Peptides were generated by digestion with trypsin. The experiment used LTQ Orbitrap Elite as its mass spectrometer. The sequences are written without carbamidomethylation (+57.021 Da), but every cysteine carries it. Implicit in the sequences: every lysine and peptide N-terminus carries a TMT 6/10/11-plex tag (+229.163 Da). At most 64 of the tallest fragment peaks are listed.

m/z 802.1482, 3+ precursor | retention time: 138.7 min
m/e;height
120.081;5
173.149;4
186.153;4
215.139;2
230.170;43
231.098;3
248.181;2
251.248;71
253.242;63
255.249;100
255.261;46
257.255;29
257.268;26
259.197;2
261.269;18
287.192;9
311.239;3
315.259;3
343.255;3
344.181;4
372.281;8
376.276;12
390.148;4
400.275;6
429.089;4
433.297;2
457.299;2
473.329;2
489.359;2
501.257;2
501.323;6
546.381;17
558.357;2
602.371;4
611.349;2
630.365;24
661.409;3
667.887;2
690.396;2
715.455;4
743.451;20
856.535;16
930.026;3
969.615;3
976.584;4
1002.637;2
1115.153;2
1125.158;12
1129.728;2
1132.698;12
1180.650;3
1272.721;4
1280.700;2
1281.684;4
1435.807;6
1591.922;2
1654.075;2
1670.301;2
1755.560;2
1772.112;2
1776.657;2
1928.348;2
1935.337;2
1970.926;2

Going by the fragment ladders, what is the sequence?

Neutral precursor mass: 2403.423 Da, from m/z 802.1482 at charge 3+.

We read the y series from the C-terminus, starting from water plus a proton (19.018):
y1 376.276: +357.258 = K(+229.16)
y2 489.359: +113.083 = L/I
y3 546.381: +57.022 = G
y4 661.409: +115.028 = D
y6 1132.698: +471.289 = a mass that would fit K(+229.16) + N
y? 1435.807: +303.109 = residues left unassigned
Remaining mass between the last y ion and MH+: 968.62 = residues left unassigned

b series (read from the N-terminus; start 1.007, a proton):
b1 287.192: +286.185 = G with the terminal +229.16
b2 400.275: +113.083 = L/I
b3 501.323: +101.048 = T
b4 630.365: +129.042 = E
b5 743.451: +113.086 = L/I
b6 856.535: +113.084 = L/I
b7 969.615: +113.080 = L/I
b? 1272.721: +303.106 = residues left unassigned

The steps fix GLTELLL<303.106><471.289>DGLK, where a mass stands for residues that they leave open. L = Leu or Ile.

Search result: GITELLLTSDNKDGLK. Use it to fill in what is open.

- TSD: calculated 303.107, observed 303.106
- NK[TMT6plex]: calculated 471.301, observed 471.289
Whole peptide: calculated 2403.419 Da, measured 2403.423.

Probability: 99%
Fragment assignments: y(1) 376.276, y(2) 489.359, y(3) 546.381, y(4) 661.409, y(6) 1132.698, y(8)^2+ 667.887, y(9) 1435.807, b(1) 287.192, b(2) 400.275, b(3) 501.323, b(4) 630.365, b(5) 743.451, b(6) 856.535, b(7) 969.615, b(10) 1272.721, b(13)^2+ 930.026, a(1) 259.197, a(2) 372.281, a(3) 473.329, a(4) 602.371, a(5) 715.455, internal ITE 344.181, cleaved tag 230.170